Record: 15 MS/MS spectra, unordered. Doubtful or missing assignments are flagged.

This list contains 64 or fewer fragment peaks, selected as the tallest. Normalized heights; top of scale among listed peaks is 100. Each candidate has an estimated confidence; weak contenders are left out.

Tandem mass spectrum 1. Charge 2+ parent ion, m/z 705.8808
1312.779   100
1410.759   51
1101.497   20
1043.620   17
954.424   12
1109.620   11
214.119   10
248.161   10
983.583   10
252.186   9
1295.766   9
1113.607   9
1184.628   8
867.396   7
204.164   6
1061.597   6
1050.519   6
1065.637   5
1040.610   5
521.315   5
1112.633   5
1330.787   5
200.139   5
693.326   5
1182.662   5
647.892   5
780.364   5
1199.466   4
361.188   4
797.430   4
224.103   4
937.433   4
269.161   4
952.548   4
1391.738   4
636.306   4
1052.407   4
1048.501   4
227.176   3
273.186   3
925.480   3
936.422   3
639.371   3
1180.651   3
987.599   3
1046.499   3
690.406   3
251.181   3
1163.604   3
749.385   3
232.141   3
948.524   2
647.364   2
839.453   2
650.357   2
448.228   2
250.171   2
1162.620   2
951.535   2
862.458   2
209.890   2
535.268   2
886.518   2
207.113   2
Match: ILASTQFEPTAAR(+6.02)
Confidence in the match: 80%
Also possible: other 20%
What each peak is:
y2: 252.19
y5: 521.32
y6: 650.36
y7: 797.43
y8: 925.48
y11: 1184.63
b2: 227.18
prec: 1410.76

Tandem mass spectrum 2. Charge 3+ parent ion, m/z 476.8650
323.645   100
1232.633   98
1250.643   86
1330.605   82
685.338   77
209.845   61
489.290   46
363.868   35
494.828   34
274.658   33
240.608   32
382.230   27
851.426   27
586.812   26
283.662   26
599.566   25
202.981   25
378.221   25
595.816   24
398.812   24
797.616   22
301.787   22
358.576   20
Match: QTSMT(+79.97)DFYHSK(+4.03)
Confidence in the match: 20%
Also possible: QTS(+79.97)MTDFYHSK(+4.03) 15%; QT(+79.97)SMTDFYHSK(+4.03) 10%; QTSMTDFYHS(+79.97)K(+4.03) 5%; other 50%
What each peak is under the best match:
y5: 685.34

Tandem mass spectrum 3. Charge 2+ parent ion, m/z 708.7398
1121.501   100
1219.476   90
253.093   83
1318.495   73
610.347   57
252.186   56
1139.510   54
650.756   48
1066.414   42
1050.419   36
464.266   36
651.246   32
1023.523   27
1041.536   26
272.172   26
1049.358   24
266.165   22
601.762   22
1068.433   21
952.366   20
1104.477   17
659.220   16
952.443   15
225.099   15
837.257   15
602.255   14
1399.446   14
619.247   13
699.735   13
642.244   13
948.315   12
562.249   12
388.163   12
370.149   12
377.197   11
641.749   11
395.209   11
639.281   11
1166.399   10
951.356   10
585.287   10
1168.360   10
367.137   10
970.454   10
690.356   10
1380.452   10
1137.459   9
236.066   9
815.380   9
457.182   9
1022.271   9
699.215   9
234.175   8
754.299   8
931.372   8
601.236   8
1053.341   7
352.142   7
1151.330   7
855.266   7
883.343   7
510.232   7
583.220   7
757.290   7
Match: DHNS(+79.97)EDEDEDK(+4.03)
Confidence in the match: 99%
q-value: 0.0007
Source protein: Pre-mRNA-splicing factor SLU7 (SLU7, O95391)
Location: 232-242
Species: Homo sapiens
Order not shown by the fragments: D10-K11
What each peak is:
y2: 266.17
y3: 395.21
y4: 510.23
y5: 639.28
y6: 754.30
y7: 883.34
y10 2+: 651.25
b2: 253.09
b3: 367.14
b8: 1022.27
b9: 1151.33
y3-H2O: 377.20
y8-H3PO4: 952.37
y9-H3PO4: 1066.41
y10-H3PO4 2+: 602.26
b9-H3PO4: 1053.34
b10-H3PO4: 1168.36
a2: 225.10
prec-H2O 2+: 699.74

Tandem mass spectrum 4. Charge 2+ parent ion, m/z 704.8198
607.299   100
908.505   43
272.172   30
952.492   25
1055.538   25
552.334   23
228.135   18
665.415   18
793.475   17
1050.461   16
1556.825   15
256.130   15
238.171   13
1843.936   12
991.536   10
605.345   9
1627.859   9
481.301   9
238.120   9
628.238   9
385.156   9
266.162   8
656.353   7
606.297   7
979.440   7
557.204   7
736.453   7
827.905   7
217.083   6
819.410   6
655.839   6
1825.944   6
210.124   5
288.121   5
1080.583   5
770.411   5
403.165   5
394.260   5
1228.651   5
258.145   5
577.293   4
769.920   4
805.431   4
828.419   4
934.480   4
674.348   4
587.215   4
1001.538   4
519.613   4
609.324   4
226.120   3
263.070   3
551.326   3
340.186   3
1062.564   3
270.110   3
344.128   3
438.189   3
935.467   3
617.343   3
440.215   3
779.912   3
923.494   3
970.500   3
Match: S(+79.97)SVM(+15.99)DGAIASGVSK(+4.03)
Confidence in the match: 55%
Also possible: SS(+79.97)VM(+15.99)DGAIASGVSK(+4.03) 45%
Source protein: WD repeat-containing protein 20 (WDR20, Q8TBZ3)
Location: 447-460
Species: Homo sapiens
What each peak is under the best match:
y2: 238.17
y4: 394.26
y6: 552.33
y7: 665.42
y8: 736.45
y9: 793.48
y10: 908.51
y11: 1055.54
y11-CH4SO: 991.54
b3-H3PO4: 256.13
b4-H3PO4: 403.17
prec-H3PO4 2+: 655.84

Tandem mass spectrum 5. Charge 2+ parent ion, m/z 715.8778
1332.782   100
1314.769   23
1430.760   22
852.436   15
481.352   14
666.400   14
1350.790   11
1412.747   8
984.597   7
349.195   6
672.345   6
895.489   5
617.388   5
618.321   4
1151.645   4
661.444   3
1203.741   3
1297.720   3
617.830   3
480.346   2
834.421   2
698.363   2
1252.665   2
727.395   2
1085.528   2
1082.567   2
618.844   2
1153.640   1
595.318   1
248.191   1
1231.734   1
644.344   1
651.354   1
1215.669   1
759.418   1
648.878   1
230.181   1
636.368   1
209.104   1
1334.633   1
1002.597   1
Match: EGR(+6.02)PPEPT(+79.97)PAK(+4.03)R(+6.02)
Confidence in the match: 90%
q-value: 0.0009
Source protein: Serine/arginine repetitive matrix protein 2 (SRRM2, Q9UQ35)
Location: 2592-2603
Species: Homo sapiens
Order not shown by the fragments: G2-R3, P4-E6, P7-T8, P9-R12
What each peak is:
y4: 481.35
y6: 759.42
y9: 1082.57
y11 2+: 651.35
b3: 349.20
b6: 672.35
y6-H3PO4: 661.44
y9-H3PO4: 984.60
y11-H3PO4: 1203.74
b8-H3PO4: 852.44
a6: 644.34
prec: 1430.76

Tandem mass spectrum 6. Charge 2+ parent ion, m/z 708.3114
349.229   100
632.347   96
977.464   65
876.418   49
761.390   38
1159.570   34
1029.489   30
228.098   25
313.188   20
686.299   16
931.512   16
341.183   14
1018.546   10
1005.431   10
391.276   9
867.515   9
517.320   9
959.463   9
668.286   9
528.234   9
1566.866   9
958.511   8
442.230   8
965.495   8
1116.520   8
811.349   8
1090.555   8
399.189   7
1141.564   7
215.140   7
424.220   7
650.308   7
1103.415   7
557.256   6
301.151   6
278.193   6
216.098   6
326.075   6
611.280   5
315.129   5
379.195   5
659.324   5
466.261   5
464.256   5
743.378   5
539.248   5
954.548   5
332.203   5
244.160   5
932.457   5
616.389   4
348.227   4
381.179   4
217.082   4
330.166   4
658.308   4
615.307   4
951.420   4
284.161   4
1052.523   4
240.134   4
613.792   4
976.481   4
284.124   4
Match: TGS(+79.97)LTDEPADPAR(+6.02)
Confidence in the match: 90%
Also possible: T(+79.97)GSLTDEPADPAR(+6.02) 10%
Source protein: Codanin-1 (CDAN1, Q8IWY9)
Location: 283-295
Species: Homo sapiens
Order not shown by the fragments: T1-S3, P8-A9, P11-R13
What each peak is under the best match:
y3: 349.23
y4: 464.26
y6: 632.35
y7: 761.39
y8: 876.42
y9: 977.46
y10: 1090.56
b3: 326.08
y3-NH3: 332.20
y7-H2O: 743.38
y9-H2O: 959.46
y11-H3PO4: 1159.57
b3-H3PO4: 228.10
b4-H3PO4: 341.18
b5-H3PO4: 442.23
b6-H3PO4: 557.26
b7-H3PO4: 686.30
prec-H3PO4 2+: 659.32
LT internal: 215.14
TD internal: 217.08
PAD internal: 284.12
LTD internal: 330.17
PADP internal: 381.18

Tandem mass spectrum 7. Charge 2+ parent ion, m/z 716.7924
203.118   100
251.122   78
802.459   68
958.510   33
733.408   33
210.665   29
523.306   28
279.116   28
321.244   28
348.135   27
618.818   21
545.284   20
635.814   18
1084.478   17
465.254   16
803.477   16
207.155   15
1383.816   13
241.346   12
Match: FMSS(+79.97)PS(+79.97)LSDLGK(+4.03)
Confidence in the match: 45%
Also possible: FMS(+79.97)SPS(+79.97)LSDLGK(+4.03) 35%; FMS(+79.97)S(+79.97)PSLSDLGK(+4.03) 5%; other 15%
Source protein: Proline-rich protein 5 (PRR5, P85299)
Location: 9-20
Species: Homo sapiens
What each peak is under the best match:
y3: 321.24
y5: 523.31
b2: 279.12
y8-H3PO4: 802.46
b3-H2O: 348.14
a2: 251.12

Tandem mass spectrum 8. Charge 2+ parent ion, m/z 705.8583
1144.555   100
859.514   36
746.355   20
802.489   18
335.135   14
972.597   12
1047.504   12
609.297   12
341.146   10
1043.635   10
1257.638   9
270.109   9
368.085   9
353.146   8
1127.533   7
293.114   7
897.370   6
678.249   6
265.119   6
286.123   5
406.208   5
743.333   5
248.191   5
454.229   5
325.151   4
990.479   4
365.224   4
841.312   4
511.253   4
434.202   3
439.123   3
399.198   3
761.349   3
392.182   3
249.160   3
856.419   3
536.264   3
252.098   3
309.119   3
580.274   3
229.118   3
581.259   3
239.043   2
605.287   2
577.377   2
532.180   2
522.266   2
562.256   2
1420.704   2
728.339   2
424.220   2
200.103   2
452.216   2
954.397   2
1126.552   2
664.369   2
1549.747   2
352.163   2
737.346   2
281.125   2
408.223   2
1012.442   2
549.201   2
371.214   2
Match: S(+79.97)AEALGPGALVSPR(+6.02)
Confidence in the match: 99%
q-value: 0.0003
Source protein: Rho GTPase-activating protein 23 (ARHGAP23, Q9P227)
Location: 361-374
Species: Homo sapiens
Order not shown by the fragments: S1-A2, P7-A9, L10-V11, S12-R14
What each peak is:
y3: 365.22
y5: 577.38
y8: 802.49
y9: 859.51
y10: 972.60
y11: 1043.64
b2: 239.04
b3: 368.09
b4: 439.12
b3-H3PO4: 270.11
b4-H3PO4: 341.15
b5-H3PO4: 454.23
b6-H3PO4: 511.25

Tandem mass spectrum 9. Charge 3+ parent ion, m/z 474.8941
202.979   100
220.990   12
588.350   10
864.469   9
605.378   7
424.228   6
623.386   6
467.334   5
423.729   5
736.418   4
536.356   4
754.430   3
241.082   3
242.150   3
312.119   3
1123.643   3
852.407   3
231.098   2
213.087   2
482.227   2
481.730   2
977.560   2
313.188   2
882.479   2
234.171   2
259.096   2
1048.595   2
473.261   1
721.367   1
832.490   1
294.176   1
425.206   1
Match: EEALQMSS(+79.97)PGR(+6.02)K(+4.03)
Confidence in the match: 90%
Also possible: EEALQMS(+79.97)SPGR(+6.02)K(+4.03) 5%
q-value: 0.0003
Source protein: Putative Polycomb group protein ASXL2 (ASXL2, Q76L83)
Location: 433-444
Species: Homo sapiens
Order not shown by the fragments: A3-Q5, S7-S8, P9-K12
What each peak is under the best match:
y4: 467.33
y4 2+: 234.17
y6: 721.37
y7: 852.41
b2: 259.10
y5-H3PO4: 536.36
y6-H3PO4: 623.39
y7-H3PO4: 754.43
y8-H2O 2+: 481.73
y8-NH3 2+: 482.23
b2-H2O: 241.08
b3-H2O: 312.12
b4-H2O: 425.21
a2: 231.10

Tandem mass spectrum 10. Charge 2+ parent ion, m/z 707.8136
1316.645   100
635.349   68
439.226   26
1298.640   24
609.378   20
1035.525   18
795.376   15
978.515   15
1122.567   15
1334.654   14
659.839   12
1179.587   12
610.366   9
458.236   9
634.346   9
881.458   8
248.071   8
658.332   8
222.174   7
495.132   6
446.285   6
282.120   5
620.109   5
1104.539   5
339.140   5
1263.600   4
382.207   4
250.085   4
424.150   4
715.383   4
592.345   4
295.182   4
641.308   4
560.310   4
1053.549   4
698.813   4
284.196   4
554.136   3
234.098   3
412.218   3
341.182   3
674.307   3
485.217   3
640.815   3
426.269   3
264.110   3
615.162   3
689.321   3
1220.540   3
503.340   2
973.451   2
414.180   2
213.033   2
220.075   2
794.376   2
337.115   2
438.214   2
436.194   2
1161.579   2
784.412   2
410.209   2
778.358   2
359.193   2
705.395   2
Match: HGSGPPS(+79.97)SGGGLYR(+6.02)
Confidence in the match: 95%
Source protein: Chromobox protein homolog 8 (CBX8, Q9HC52)
Location: 309-322
Species: Homo sapiens
Order not shown by the fragments: H1-G2, P6-S7, S8-R14
What each peak is:
y7: 715.38
y12: 1220.54
b3: 282.12
b4: 339.14
b5: 436.19
y9-H3PO4: 881.46
y10-H3PO4: 978.52
y11-H3PO4: 1035.53
y12-H3PO4: 1122.57
y13-H3PO4: 1179.59
b3-H2O: 264.11
b12-H3PO4: 973.45
prec-H2O 2+: 698.81

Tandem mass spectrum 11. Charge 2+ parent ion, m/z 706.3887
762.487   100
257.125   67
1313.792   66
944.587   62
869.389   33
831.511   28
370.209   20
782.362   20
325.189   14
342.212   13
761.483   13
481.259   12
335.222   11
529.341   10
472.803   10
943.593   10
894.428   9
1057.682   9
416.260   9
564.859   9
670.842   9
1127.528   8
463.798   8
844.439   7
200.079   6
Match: ANALLS(+79.97)PPR(+6.02)APSK(+4.03)
Confidence in the match: 99%
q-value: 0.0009
Source protein: Endoribonuclease ZC3H12A (ZC3H12A, Q5D1E8)
Location: 339-351
Species: Homo sapiens
Order not shown by the fragments: A1-A3, L5-S6, P7-A10, P11-K13
What each peak is:
y3: 335.22
y7: 762.49
b3: 257.13
b4: 370.21
y8-H3PO4: 831.51
y8-H3PO4 2+: 416.26
y9-H3PO4: 944.59
y9-H3PO4 2+: 472.80
y10-H3PO4: 1057.68
y10-H3PO4 2+: 529.34
y11-H3PO4 2+: 564.86
a4: 342.21

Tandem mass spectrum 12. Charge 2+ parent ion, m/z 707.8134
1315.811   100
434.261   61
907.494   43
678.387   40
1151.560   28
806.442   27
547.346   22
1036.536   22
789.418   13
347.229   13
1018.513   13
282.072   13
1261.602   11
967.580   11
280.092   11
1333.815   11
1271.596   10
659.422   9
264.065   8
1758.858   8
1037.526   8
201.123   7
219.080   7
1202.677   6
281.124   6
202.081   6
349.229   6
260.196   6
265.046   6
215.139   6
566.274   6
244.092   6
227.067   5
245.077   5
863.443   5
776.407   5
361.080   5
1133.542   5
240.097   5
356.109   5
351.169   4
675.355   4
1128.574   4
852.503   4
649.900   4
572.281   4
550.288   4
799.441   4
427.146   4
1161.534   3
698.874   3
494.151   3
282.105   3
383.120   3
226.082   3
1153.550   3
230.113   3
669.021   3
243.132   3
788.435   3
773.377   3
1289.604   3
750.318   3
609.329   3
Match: NSPNT(+79.97)S(+79.97)PK(+4.03)LMR(+6.02)
Confidence in the match: 40%
Also possible: NS(+79.97)PNTS(+79.97)PK(+4.03)LMR(+6.02) 20%; other 40%
What each peak is under the best match:
b2: 202.08
y8-H3PO4: 1018.51
b3-H2O: 281.12
b3-NH3: 282.11

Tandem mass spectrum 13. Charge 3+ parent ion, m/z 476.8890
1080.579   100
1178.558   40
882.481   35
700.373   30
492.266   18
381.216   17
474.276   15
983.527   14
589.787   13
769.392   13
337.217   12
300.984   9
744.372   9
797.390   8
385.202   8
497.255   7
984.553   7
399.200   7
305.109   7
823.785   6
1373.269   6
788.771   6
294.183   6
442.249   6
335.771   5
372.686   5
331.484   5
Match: SYR(+6.02)T(+79.97)AK(+4.03)FHS(+79.97)R(+6.02)
Confidence in the match: 25%
Also possible: S(+79.97)YR(+6.02)TAK(+4.03)FHS(+79.97)R(+6.02) 5%; other 70%
What each peak is under the best match:
y8: 1178.56
y8 2+: 589.79
b6: 797.39
b6 2+: 399.20
y8-H3PO4: 1080.58
b8-H3PO4: 983.53
b8-H3PO4 2+: 492.27
a6: 769.39

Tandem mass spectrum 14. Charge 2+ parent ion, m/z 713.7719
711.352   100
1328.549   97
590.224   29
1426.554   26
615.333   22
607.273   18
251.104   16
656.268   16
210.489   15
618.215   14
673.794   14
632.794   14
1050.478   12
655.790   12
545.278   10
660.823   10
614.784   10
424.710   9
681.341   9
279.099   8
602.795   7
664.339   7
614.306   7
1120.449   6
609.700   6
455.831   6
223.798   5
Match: DYSDHPS(+79.97)GGSYR(+6.02)
Confidence in the match: 95%
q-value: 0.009
Order not shown by the fragments: S3-H5, P6-S7, G8-R12
What each peak is:
y5: 545.28
y11 2+: 656.27
b2: 279.10
b5: 618.22
y6-H3PO4: 614.31
y7-H3PO4: 711.35
y8-H3PO4 2+: 424.71
y10-H3PO4: 1050.48
y11-H3PO4 2+: 607.27
a2: 251.10
a5: 590.22
prec: 1426.55

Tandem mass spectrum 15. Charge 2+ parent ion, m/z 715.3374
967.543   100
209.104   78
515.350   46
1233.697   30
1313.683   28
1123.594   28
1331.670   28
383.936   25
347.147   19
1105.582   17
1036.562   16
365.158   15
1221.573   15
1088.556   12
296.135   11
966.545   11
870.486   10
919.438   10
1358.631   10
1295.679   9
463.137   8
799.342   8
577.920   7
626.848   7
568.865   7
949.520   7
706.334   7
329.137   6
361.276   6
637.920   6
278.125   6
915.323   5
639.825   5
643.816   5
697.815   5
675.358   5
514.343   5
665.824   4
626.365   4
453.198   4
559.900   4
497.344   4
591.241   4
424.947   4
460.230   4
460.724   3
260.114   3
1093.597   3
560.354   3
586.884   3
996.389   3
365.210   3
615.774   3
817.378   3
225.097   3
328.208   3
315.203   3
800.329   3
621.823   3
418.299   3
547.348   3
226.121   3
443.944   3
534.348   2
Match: AHSS(+79.97)PPEEPGPLK(+4.03)
Confidence in the match: 99%
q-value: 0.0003
Source protein: Uncharacterized protein C14orf93 (C14orf93, Q9H972)
Location: 116-128
Species: Homo sapiens
Order not shown by the fragments: P6-E8, P11-K13
What each peak is:
y3: 361.28
y4: 418.30
y5: 515.35
y8: 870.49
y9: 967.54
y11: 1221.57
y12: 1358.63
b2: 209.10
b3: 296.14
b4: 463.14
b8: 915.32
y10-H3PO4: 1036.56
y11-H3PO4: 1123.59
b3-H2O: 278.13
b4-H3PO4: 365.16
prec-H2O 2+: 706.33
HS internal: 225.10
PPEE internal: 453.20

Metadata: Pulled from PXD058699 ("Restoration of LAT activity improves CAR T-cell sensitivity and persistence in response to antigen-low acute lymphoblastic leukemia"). Derived from Homo sapiens. Proteins were digested with trypsin. Instrument used: Q Exactive HF-X. Fragment peaks have been charge-reduced to 1+ wherever their charge could be determined.